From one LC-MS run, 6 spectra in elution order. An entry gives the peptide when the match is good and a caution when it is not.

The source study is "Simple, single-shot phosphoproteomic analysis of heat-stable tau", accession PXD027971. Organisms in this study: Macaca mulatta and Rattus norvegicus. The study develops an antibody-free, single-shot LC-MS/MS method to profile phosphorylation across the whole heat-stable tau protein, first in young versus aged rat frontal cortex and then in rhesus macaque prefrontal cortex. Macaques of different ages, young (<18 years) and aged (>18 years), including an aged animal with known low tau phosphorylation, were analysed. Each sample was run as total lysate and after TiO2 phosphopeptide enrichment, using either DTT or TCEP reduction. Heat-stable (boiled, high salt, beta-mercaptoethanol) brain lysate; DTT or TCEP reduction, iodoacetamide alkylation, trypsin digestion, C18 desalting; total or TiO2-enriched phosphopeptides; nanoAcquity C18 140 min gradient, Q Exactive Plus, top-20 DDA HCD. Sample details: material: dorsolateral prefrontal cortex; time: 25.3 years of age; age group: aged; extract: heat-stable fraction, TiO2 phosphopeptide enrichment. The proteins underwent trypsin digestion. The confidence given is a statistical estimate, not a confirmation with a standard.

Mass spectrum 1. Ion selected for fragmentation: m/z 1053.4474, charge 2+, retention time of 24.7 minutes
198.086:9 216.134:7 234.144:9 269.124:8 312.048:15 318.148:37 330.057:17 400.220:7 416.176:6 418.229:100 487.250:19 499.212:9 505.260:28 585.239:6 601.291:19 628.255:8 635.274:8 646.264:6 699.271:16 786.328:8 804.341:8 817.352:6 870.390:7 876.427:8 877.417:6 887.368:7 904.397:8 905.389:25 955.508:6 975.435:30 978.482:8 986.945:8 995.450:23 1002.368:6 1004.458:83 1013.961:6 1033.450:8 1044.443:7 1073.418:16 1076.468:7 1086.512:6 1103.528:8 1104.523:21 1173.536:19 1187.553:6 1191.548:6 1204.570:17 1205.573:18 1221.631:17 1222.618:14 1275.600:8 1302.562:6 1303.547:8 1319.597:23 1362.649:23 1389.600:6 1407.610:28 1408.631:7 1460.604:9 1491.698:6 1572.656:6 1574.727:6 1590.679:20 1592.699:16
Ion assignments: 234.144 y2; 418.229 y4; 585.239 y5; 699.271 y6; 1002.368 y9; 1073.418 y10; 1302.562 y12; 1460.604 y14; 416.176 b5; 646.264 b7; 804.341 b9; 905.389 b10; 1104.523 b12; 1191.548 b13; 1407.610 b15; 216.134 y2-H2O; 400.220 y4-H2O; 487.250 y5-H3PO4; 601.291 y6-H3PO4; 904.397 y9-H3PO4; 975.435 y10-H3PO4; 1103.528 y11-H3PO4; 1204.570 y12-H3PO4; 1275.600 y13-H3PO4; 1362.649 y14-H3PO4; 1491.698 y15-H3PO4; 1572.656 y15-NH3; 198.086 b3-H2O; 269.124 b4-H2O; 499.212 b6-H2O; 628.255 b7-H2O; 786.328 b9-H2O; 887.368 b10-H2O; 1086.512 b12-H2O; 1173.536 b13-H2O; 1389.600 b15-H2O; 1590.679 b17-H3PO4; 1004.458 p-H3PO4^2; 1044.443 p-H2O^2; 1205.573 y12-H3PO4 isotope
Interpretation: AGSAETESATKASTDNS(ph)PSSK
How sure: near certain

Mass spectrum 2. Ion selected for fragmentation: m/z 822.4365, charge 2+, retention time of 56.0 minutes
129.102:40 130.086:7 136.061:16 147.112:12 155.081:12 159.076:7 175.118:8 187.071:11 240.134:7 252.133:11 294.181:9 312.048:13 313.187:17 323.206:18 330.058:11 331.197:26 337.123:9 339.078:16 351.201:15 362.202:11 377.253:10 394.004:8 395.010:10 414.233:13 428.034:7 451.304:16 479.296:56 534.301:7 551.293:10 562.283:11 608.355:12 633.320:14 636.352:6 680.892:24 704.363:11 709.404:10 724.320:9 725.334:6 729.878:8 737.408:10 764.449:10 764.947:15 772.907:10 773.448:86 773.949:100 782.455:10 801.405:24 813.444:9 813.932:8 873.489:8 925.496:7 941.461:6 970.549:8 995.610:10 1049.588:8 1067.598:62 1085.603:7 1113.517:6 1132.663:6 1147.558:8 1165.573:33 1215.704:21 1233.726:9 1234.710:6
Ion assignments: 147.112 y1; 331.197 y3; 1165.573 y10; 729.878 y13^2; 479.296 b5; 995.610 b10; 1132.663 b11; 129.102 y1-H2O; 130.086 y1-NH3; 313.187 y3-H2O; 414.233 y4-H3PO4; 551.293 y5-H3PO4; 873.489 y8-H3PO4; 970.549 y9-H3PO4; 1067.598 y10-H3PO4; 1147.558 y10-H2O; 534.301 y10-H3PO4^2; 680.892 y13-H3PO4^2; 709.404 y14-H3PO4^2; 1215.704 b12-H3PO4; 608.355 b12-H3PO4^2; 451.304 a5; 773.448 p-H3PO4^2; 155.081 int(GP); 252.133 int(GPP); 294.181 int(PPV); 323.206 int(PPK); 351.201 int(GPPV); 773.949 p-H3PO4^2 isotope
Interpretation: KGPPVPPPPKHT(ph)PSK
How sure: near certain

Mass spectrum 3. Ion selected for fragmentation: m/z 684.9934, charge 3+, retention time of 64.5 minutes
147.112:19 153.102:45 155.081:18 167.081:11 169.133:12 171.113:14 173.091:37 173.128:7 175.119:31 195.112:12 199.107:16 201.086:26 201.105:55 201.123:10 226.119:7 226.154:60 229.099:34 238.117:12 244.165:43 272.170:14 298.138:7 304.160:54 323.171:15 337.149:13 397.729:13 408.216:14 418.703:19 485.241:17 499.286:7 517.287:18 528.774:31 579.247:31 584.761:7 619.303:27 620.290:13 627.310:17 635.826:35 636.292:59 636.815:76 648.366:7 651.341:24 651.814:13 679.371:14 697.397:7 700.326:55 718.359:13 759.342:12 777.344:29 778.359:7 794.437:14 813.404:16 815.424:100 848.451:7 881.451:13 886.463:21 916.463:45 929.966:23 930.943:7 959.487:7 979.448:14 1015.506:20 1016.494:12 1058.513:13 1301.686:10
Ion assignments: 147.112 y1; 244.165 y2; 499.286 y5; 979.448 y9; 700.326 y13^2; 201.086 b2; 298.138 b3; 226.154 y2-H2O; 679.371 y7-H3PO4; 759.342 y7-H2O; 651.341 y13-H3PO4^2; 173.091 a2
Interpretation: AEPMPKPPPETTPT(ph)PGTPK
How sure: toss-up
Runners-up: AEPMPKPPPETTPTPGT(ph)PK [toss-up]; AEPMPKPPPETT(ph)PTPGTPK [long shot]; AEPMPKPPPET(ph)TPTPGTPK [long shot]
Same sequence; the site is what is uncertain.

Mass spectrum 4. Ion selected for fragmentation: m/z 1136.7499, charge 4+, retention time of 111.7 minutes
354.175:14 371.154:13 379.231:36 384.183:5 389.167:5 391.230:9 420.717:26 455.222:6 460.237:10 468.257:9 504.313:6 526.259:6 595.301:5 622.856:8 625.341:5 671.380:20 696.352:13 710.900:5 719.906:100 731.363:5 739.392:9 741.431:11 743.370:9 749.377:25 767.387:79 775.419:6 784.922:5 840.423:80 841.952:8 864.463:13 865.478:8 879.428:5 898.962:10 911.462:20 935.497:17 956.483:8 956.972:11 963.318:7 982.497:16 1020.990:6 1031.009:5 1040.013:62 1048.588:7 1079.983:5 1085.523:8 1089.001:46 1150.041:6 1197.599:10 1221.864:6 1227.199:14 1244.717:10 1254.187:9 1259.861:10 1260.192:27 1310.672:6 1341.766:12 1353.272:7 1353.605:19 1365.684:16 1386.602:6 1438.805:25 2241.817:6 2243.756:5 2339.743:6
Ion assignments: 935.497 y8; 468.257 y8^2; 1048.588 y9; 1244.717 y11; 622.856 y11^2; 1341.766 y12; 671.380 y12^2; 1438.805 y13; 719.906 y13^2; 898.962 y16^2; 956.483 y17^2; 1020.990 y18^2; 1085.523 y19^2; 1150.041 y20^2; 1259.861 y32^3; 1353.605 y35^3; 389.167 b4; 696.352 b7; 767.387 b8; 864.463 b9; 710.900 y13-H2O^2; 775.419 y14-H2O^2; 371.154 b4-H2O; 749.377 b8-H2O; 739.392 a8; 379.231 int(PPLA); 391.230 int(PPPV); 504.313 int(PPPVI); 1260.192 y32^3 isotope
Interpretation: TASEPPLAPPVS(ph)EEEDEEEEEEEDDNEPPPVIAPRPEHTK
How sure: very likely

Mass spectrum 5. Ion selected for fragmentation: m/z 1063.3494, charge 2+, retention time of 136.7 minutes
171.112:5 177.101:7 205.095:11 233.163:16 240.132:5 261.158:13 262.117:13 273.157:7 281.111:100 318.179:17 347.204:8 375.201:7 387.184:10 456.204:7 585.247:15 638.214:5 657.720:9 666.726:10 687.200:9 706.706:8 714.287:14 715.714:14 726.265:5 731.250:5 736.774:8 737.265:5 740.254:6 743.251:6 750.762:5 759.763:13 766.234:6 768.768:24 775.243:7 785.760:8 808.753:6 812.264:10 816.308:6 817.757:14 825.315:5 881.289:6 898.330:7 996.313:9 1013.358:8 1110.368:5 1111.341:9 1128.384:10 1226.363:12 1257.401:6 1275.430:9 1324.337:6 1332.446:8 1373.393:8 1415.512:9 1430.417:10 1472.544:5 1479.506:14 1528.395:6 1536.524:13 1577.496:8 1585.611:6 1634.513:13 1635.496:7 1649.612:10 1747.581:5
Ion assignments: 281.111 y2; 387.184 b3; 812.264 b6; 1324.337 b10; 1528.395 b12; 240.132 b2-H2O; 456.204 b4-H3PO4; 585.247 b5-H3PO4; 714.287 b6-H3PO4; 881.289 b7-H3PO4; 996.313 b8-H3PO4; 1111.341 b9-H3PO4; 1226.363 b10-H3PO4; 1373.393 b11-H3PO4; 687.200 b11-H3PO4^2; 1430.417 b12-H3PO4; 715.714 b12-H3PO4^2; 1577.496 b13-H3PO4; 1634.513 b14-H3PO4; 817.757 b14-H3PO4^2; 1747.581 b15-H3PO4; 171.112 int(GL); 177.101 int(GF-CO); 205.095 int(GF); 233.163 int(LF-CO); 261.158 int(LF); 262.117 int(GFG); 318.179 int(FGL); 375.201 int(GFGL)
Interpretation: KEES(ph)EES(ph)DDDM(ox)GFGLFD
How sure: near certain

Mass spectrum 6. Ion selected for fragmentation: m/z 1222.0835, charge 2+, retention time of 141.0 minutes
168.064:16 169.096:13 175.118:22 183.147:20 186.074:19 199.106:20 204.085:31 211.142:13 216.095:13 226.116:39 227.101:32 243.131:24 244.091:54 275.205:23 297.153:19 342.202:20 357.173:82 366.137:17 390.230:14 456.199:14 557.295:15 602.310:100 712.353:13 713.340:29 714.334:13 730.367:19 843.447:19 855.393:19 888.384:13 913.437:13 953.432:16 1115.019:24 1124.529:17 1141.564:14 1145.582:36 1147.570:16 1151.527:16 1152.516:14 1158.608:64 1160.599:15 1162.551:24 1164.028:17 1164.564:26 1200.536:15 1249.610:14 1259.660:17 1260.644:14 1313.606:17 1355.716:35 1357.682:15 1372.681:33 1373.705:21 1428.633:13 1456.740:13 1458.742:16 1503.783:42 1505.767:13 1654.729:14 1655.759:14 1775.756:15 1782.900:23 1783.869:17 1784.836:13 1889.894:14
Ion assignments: 275.205 y2; 390.230 y3; 602.310 y5; 730.367 y6; 843.447 y7; 1158.608 y10; 1259.660 y11; 1503.783 y13; 244.091 b2; 357.173 b3; 557.295 b5; 712.353 y6-H2O; 713.340 y6-NH3; 1889.894 y17-H3PO4; 216.095 a2; 342.202 int(EIV)
Interpretation: NEIVTDTS(ph)PFTPAFLQPDDKK
How sure: likely
Runners-up: NEIVTDT(ph)SPFTPAFLQPDDKK [long shot]; NEIVT(ph)DTSPFTPAFLQPDDKK [long shot]
Same sequence; the site is what is uncertain.